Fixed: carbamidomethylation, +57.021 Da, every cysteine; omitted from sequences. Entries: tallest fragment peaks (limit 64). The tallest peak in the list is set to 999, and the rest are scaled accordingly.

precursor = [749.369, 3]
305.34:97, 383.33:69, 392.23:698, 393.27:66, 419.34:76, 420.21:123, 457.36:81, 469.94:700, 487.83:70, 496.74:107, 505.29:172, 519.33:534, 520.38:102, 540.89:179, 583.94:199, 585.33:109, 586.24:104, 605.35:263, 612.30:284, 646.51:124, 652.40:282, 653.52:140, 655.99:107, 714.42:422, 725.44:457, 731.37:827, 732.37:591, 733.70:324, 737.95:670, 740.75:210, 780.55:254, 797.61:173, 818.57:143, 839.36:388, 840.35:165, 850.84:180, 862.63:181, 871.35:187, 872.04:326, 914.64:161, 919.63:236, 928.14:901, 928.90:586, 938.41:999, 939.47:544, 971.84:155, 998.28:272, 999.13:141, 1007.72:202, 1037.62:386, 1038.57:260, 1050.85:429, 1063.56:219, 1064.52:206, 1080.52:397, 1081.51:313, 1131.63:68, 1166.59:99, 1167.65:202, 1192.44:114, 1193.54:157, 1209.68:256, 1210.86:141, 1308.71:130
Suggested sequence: no peptide assigned
Measured neutral mass: 2245.085 Da

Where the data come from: The enzyme used for digestion was trypsin. Recorded on LTQ Orbitrap Velos. Expect fragment mass errors of up to 0.5 m/z.